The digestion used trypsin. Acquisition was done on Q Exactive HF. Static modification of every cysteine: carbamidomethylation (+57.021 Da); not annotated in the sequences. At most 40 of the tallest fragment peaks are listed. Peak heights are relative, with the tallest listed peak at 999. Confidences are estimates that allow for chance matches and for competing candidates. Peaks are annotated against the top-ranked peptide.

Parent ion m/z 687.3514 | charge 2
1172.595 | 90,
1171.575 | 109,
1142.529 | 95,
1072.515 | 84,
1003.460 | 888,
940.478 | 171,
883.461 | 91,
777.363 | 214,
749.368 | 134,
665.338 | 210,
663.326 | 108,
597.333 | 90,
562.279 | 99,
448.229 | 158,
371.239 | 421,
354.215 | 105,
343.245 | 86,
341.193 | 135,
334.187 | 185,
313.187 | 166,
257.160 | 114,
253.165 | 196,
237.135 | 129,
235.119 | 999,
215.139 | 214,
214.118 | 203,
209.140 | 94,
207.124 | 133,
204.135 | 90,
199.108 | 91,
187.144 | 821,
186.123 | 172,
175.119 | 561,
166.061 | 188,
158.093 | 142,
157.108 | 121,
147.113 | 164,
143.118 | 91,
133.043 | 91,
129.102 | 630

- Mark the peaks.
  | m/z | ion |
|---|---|
| 175.119 | y_1 +R |
| 562.279 | y_5 |
| 663.326 | y_6 +T |
| 777.363 | y_7 +N |
| 1003.460 | y_9 +PE |
| 215.139 | b_2 +TL |
| 371.239 | b_3 +R |
| 597.333 | b_5 +PE |
| 883.461 | b_8 +NTA |
| 940.478 | b_9 +G |
| 157.108 | y_1-H2O |
| 158.093 | y_1-NH3 |
| 257.160 | y_2-NH3 |
| 1142.529 | y_10-NH3 |
| 354.215 | b_3-NH3 |
| 187.144 | a_2 |
| 343.245 | a_3 |
| 133.043 | immonium C(cam) |

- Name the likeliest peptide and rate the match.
  TLRPENTAGCVR
Conf.: 99%

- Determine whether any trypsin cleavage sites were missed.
  None present.

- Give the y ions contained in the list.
  y1, y5, y6, y7 and y9.